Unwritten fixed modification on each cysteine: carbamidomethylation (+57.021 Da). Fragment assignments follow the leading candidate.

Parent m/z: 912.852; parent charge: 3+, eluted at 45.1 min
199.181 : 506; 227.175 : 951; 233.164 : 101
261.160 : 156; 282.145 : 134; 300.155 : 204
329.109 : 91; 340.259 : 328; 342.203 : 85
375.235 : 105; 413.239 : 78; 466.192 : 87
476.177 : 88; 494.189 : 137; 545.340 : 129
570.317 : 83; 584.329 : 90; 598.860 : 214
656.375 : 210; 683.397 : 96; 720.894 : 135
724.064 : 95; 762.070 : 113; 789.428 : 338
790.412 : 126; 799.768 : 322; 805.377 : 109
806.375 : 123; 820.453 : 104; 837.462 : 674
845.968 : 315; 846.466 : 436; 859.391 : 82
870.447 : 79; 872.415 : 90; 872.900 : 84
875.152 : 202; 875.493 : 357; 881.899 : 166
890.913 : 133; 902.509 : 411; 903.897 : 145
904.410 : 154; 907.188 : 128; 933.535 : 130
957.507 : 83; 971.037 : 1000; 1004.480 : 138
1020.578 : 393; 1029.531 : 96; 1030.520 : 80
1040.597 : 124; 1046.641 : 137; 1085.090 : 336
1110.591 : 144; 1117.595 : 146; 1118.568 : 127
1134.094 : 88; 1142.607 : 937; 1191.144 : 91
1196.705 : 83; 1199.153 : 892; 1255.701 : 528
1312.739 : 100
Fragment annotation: 971.037 (y17 2+); 227.175 (b2); 1142.607 (y20 2+); 1199.153 (y21 2+); 837.462 (y15-NH3 2+); 1255.701 (y22 2+); 199.181 (a2); 846.466 (y15 2+ isotope); 902.509 (y16 2+); 1020.578 (y18 2+); 875.493 (y23 3+ isotope); 789.428 (y14 2+); 1085.090 (y19 2+); 340.259 (b3); 799.768 (y21 3+); 845.968 (y15 2+); 598.860 (y11 2+); 656.375 (y12 2+); 875.152 (y23 3+); 1046.641 (b9); 720.894 (y13 2+); 933.535 (b8); 545.340 (y5); 907.188 (prec-NH3 3+); 1040.597 (y10); 1134.094 (y20-NH3 2+); 342.203 (int ILD); 1196.705 (y11)
Assignment: LLILDEVHLLHEDRGPVLESIVAR
Conf.: confident
Observed mass: 2735.534 Da; Order not shown by the fragments: G15-E19, S20-R24

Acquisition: Organism(s): Homo sapiens. Fragmentation was carried out by HCD.